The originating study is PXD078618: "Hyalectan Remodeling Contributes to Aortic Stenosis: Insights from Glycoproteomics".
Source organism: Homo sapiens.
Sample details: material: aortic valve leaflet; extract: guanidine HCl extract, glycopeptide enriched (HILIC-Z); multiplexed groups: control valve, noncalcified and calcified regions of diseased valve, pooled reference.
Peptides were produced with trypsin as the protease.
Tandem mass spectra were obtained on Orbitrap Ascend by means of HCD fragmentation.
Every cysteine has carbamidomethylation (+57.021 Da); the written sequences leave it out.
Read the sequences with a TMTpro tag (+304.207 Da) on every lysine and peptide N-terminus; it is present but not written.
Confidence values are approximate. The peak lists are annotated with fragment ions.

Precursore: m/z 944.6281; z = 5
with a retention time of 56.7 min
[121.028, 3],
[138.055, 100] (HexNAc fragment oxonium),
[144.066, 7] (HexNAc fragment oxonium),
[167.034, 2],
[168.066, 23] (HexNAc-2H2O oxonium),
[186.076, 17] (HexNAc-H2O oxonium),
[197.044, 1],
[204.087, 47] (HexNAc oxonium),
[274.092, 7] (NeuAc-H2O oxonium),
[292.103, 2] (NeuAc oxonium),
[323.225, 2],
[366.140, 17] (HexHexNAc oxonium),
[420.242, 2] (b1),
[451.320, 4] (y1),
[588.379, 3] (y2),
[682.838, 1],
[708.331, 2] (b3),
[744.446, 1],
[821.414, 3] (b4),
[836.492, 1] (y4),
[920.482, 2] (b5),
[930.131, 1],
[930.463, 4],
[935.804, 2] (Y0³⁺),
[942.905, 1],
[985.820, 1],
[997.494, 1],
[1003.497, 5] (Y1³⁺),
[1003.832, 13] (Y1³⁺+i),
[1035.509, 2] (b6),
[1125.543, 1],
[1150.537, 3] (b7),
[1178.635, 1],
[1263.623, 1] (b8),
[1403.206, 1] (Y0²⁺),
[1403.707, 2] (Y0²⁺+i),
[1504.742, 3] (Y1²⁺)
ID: DQCIVDDITYNVNDTFHK, glycosylated (about 1914 Da of glycan, composition uncertain), fairly confident
Neutral mass: 4718.104 Da